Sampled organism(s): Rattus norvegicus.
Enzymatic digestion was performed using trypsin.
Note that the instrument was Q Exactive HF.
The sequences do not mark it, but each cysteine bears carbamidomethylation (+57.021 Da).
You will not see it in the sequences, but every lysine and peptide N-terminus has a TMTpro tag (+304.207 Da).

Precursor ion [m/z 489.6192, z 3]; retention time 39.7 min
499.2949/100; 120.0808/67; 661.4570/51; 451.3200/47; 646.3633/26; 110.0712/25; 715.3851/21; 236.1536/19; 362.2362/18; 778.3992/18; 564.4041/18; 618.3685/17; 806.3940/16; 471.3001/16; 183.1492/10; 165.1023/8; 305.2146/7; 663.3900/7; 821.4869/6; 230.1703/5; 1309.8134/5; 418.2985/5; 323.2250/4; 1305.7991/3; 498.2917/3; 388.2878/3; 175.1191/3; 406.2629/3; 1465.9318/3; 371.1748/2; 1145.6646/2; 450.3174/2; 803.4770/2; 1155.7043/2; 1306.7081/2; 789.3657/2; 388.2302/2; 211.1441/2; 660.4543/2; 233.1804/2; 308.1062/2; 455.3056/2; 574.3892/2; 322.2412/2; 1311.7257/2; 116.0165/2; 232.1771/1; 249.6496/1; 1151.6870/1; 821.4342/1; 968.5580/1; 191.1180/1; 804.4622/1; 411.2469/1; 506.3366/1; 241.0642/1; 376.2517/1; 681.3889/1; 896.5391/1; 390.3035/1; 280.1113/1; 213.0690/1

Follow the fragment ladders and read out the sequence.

The neutral mass calculated from the precursor m/z 489.6192 and charge 3+ is 1465.836 Da.

Beginning at water plus a proton (19.018), read the y ions from the C-terminus:
y1 451.3200: +432.3022 = K(+304.21)
y2 564.4041: +113.0841 = L/I
y3 661.4570: +97.0529 = P
y4 821.4869: +160.0299 = C(+57.02)
y5 968.5580: +147.0711 = F
Last y ion to MH+: 498.29 = a gap that could be G + H, after taking off the terminal +304.21

We read the b series from the N-terminus, starting from a proton (1.007):
b1 362.2362: +361.2289 = G with the terminal +304.21
b2 499.2949: +137.0587 = H
b3 646.3633: +147.0684 = F
b4 806.3940: +160.0307 = C(+57.02)
From the final b ion to the full peptide (MH+, water subtracted): 642.44 = a gap that this step does not resolve

Matched peptide: GHFCPIK. Calculated mass: 1465.836 Da. Telling L from I takes more than these masses.

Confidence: 0.99
Fragment matches:
451.3200	y(1)
564.4041	y(2)
661.4570	y(3)
821.4869	y(4)
411.2469	y(4)(2+)
968.5580	y(5)
362.2362	b(1)
499.2949	b(2)
646.3633	b(3)
806.3940	b(4)
803.4770	y(4)-H2O
804.4622	y(4)-NH3
471.3001	a(2)
618.3685	a(3)
778.3992	a(4)
183.1492	int. PI-CO
211.1441	int. PI
280.1113	int. FC-CO
308.1062	int. FC
371.1748	int. CPI
110.0712	imm H
120.0808	imm F
305.2146	cleaved tag